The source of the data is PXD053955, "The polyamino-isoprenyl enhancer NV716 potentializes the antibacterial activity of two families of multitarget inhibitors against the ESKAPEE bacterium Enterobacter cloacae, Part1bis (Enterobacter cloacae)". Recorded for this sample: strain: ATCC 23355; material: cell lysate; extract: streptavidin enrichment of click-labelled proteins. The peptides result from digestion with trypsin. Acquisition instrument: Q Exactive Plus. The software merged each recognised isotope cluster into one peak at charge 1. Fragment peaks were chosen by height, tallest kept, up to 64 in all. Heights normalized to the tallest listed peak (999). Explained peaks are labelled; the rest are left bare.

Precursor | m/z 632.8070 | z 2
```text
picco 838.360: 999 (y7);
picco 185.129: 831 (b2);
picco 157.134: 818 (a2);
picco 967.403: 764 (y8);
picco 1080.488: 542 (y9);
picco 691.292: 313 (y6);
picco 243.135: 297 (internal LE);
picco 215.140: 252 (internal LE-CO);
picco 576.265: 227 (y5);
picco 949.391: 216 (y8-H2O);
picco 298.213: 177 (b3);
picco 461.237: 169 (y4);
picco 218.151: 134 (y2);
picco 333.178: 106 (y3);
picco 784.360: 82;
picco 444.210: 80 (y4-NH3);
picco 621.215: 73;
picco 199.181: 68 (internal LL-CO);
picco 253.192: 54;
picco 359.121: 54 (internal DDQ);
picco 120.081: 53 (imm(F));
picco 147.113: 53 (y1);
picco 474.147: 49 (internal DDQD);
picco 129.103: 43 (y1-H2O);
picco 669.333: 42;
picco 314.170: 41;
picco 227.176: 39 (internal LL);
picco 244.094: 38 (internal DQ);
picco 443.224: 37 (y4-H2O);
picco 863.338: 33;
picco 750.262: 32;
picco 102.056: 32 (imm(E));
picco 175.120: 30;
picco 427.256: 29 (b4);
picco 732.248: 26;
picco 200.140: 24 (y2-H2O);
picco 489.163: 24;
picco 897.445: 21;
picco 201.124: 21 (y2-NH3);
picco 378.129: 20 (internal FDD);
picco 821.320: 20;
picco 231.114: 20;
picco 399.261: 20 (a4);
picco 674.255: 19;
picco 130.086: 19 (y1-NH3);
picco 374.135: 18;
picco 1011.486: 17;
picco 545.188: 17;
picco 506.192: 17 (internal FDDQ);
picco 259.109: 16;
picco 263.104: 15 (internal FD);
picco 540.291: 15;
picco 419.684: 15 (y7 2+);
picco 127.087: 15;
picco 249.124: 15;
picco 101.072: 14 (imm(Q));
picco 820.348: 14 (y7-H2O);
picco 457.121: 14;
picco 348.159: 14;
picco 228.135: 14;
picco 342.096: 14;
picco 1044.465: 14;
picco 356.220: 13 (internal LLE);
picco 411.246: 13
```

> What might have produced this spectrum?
{"ALLEFDDQDAK": "99%"}

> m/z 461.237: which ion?
You are looking at y4 at m/z 461.237, which corresponds to the last 4 residues (QDAK), charge 1+.

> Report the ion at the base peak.
Peak at m/z 838.360, assigned y7: the last 7 residues (FDDQDAK), charge 1+.